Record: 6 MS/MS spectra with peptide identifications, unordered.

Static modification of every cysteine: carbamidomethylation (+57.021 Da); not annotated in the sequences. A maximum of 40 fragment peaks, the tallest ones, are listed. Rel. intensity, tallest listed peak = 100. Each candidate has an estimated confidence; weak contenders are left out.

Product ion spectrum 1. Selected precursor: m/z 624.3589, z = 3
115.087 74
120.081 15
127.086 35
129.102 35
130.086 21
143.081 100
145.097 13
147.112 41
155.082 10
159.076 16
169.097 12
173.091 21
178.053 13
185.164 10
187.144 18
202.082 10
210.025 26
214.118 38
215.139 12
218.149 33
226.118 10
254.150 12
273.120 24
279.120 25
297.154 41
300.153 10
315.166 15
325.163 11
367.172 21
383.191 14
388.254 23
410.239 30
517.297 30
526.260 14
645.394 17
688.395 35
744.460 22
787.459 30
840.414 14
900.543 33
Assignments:
147.11 y1
218.15 y2
388.25 y4
517.30 y5
688.40 y6
787.46 y7
900.54 y8
143.08 b2
214.12 b3
315.17 b4
129.10 y1-18
130.09 y1-17
297.15 b4-18
410.24 b5-18
840.41 b10-18
115.09 a2
145.10 AT-28 internal
155.08 AT-18 internal
159.08 SA internal
173.09 AT internal
187.14 TI-28 internal
202.08 NS internal
215.14 TI internal
273.12 SAN internal
300.15 EAV internal
Putative peptide: AAATISANSALIVK(+43.01)EAVAK
Confidence in the match: 0.90
Elemental formula: C81H143N23O27 | Calculated mass: 1870.0524 Da | Precursor error: +1.3 ppm | Bond coverage: 10 of 18 | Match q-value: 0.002

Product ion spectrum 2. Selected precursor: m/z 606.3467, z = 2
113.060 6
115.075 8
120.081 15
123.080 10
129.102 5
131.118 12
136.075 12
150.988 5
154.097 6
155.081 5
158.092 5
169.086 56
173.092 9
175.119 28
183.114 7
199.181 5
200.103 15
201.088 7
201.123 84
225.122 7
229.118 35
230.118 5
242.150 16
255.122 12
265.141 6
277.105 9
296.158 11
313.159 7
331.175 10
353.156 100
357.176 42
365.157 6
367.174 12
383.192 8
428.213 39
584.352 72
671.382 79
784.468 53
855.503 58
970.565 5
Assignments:
175.12 y1
584.35 y5
671.38 y6
784.47 y7
855.50 y8
229.12 b2
357.18 b3
428.21 b4
158.09 y1-17
201.12 a2
200.10 QA internal
242.15 LQ internal
Putative peptide: DLQALSPAQLR
Confidence in the match: 0.90
Elemental formula: C52H90N16O17 | Calculated mass: 1210.6670 Da | Precursor error: +9.8 ppm | Bond coverage: 6 of 10 | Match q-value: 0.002

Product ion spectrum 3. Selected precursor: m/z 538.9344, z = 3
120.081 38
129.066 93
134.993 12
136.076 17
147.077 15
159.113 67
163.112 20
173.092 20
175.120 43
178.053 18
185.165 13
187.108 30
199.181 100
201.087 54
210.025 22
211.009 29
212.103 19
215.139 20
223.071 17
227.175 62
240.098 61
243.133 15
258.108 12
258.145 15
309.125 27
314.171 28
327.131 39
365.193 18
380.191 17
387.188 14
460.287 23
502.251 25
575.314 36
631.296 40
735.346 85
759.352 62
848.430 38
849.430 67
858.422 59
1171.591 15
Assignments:
175.12 y1
365.19 y2
502.25 y3
631.30 y4
759.35 y5
858.42 y6
1171.59 y9
258.11 b2
240.10 b2-18
327.13 b3-18
258.15 SVA internal
314.17 AEI internal
387.19 SVAE internal
Putative peptide: EQSVAEIVQEHW(+3.99)R
Confidence in the match: 0.90
Elemental formula: C69H107N21O24 | Calculated mass: 1613.7798 Da | Precursor error: +1.0 ppm | Bond coverage: 8 of 12 | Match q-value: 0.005

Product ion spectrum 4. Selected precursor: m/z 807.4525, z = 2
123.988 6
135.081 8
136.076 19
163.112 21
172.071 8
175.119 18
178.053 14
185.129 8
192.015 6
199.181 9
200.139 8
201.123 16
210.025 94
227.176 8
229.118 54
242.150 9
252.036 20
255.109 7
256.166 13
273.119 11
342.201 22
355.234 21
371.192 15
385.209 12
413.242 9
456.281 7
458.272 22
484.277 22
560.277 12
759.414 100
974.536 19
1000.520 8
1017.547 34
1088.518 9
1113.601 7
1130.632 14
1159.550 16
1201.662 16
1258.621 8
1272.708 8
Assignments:
175.12 y1
458.27 y4
759.41 y7
1017.55 y9
1130.63 y10
1201.66 y11
1272.71 y12
229.12 b2
342.20 b3
413.24 b4
484.28 b5
1000.52 y9-17
1113.60 y10-17
201.12 a2
456.28 a5
185.13 IA internal
256.17 IAA internal
385.21 EIAA internal
Putative peptide: VEIAAISK(+43.01)PGFPSVR
Confidence in the match: 0.90
Elemental formula: C73H120N20O21 | Calculated mass: 1612.8937 Da | Precursor error: -2.0 ppm | Bond coverage: 8 of 14 | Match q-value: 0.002

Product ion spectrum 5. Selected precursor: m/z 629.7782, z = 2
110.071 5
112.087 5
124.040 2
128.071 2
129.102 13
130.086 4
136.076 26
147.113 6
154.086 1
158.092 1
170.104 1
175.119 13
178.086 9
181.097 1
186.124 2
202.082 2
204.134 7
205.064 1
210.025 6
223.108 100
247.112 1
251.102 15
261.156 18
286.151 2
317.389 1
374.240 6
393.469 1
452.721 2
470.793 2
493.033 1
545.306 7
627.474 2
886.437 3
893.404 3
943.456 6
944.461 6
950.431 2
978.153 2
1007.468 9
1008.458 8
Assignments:
147.11 y1
204.13 y2
261.16 y3
374.24 y4
545.31 y6
893.40 y9
950.43 y10
1007.47 y11
251.10 b2
129.10 y1-18
130.09 y1-17
186.12 y2-18
886.44 y10-64
943.46 y11-64
223.11 a2
202.08 SN internal
205.06 M(+15.99)G internal
136.08 imm. Y
944.46 y11-64 13C
Putative peptide: SYGGSNM(+15.99)GNLGGK as its M+1 isotope
Confidence in the match: 0.90
Elemental formula: C50H80N16O20S | Calculated mass: 1256.5456 Da | Bond coverage: 8 of 12 | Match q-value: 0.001

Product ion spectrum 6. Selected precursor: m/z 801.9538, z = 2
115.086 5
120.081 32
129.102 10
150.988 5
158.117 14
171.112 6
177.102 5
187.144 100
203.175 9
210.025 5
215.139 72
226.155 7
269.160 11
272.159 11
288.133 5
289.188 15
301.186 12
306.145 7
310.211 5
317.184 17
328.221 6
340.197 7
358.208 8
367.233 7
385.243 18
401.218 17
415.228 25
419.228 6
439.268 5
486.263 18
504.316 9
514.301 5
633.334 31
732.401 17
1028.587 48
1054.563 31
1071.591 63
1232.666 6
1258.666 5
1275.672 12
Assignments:
301.19 y3
358.21 y4
415.23 y5
486.26 y6
633.33 y7
732.40 y8
1071.59 y11
1275.67 y13
215.14 b2
328.22 b3
385.24 b4
129.10 y1-18
340.20 y4-18
1054.56 y11-17
310.21 b3-18
367.23 b4-18
514.30 b5-18
187.14 a2
171.11 LG internal
269.16 PK(+43.01) internal
439.27 PK(+43.01)AV internal
120.08 imm. F
Putative peptide: TILGFPK(+43.01)AVFAGGPGK
Confidence in the match: 0.90
Elemental formula: C76H119N19O19 | Calculated mass: 1601.8930 Da | Precursor error: +0.1 ppm | Bond coverage: 10 of 15 | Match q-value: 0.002

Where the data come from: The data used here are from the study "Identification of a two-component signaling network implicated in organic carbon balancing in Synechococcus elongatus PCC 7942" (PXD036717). Species of origin: Synechococcus elongatus PCC 7942 = FACHB-805. APEX2 proximity labeling with biotin phenol and H2O2, streptavidin enrichment, SDS-PAGE, in-gel trypsin digestion; nanoLC C18 with Easy-nLC 1000, Q Exactive, top-15 DDA with HCD. The protease here was trypsin. Acquisition instrument: Q Exactive. Where isotope peaks gave a fragment's charge, it was converted to its singly charged m/z.